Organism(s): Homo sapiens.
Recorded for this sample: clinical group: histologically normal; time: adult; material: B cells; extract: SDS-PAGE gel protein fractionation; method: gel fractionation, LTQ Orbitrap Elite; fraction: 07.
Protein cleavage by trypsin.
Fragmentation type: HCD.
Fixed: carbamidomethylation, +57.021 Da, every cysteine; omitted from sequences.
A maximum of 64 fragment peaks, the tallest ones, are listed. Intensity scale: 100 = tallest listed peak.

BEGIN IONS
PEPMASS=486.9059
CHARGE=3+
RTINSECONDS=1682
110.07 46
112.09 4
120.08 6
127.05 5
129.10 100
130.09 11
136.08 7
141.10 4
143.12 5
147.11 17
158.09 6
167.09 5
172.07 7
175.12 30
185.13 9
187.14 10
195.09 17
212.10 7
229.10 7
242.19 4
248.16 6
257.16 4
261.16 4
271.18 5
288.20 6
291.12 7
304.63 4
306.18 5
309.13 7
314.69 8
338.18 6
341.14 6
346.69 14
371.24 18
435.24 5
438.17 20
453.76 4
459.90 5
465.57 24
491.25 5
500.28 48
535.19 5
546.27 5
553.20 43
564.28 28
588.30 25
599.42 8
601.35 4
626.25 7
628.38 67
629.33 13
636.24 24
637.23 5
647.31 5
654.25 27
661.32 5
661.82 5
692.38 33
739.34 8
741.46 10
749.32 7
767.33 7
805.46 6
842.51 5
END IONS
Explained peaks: 110.07 = imm H; 112.09 = imm R-NH3; 158.09 = y1-NH3+; 167.09 = a2+; 172.07 = internal GN; 175.12 = y1+; 195.09 = b2+; 242.19 = internal IK; 271.18 = y2-NH3+; 288.20 = y2+; 291.12 = b3-H2O+; 309.13 = b3+; 314.69 = y5-CH4SO++; 338.18 = y5-NH3++; 346.69 = y5++; 371.24 = y3-CH4SO+; 435.24 = y3+; 438.17 = b4+; 453.76 = y7++; 465.57 = p-CH4SO+++; 500.28 = y4-CH4SO+; 535.19 = b5-H2O+; 546.27 = y4-H2O+; 553.20 = b5+; 564.28 = y4+; 626.25 = a6+; 628.38 = y5-CH4SO+; 636.24 = b6-H2O+; 637.23 = b6-NH3+; 654.25 = b6+; 661.32 = y11++; 661.82 = y11++ M+1; 692.38 = y5+; 739.34 = a7+; 741.46 = y6-CH4SO+; 749.32 = b7-H2O+; 767.33 = b7+; 805.46 = y6+; 842.51 = y7-CH4SO+
Proposed peptide: HGNEDTIKEM[Oxidation]LR
How sure: confident
Not ruled out: -
Calculated monoisotopic mass: 1457.6933 Da
Source protein: Pre-mRNA-splicing factor SYF1 (XAB2, Q9HCS7)
Position in protein: 714-725
Stretches of unproven order: none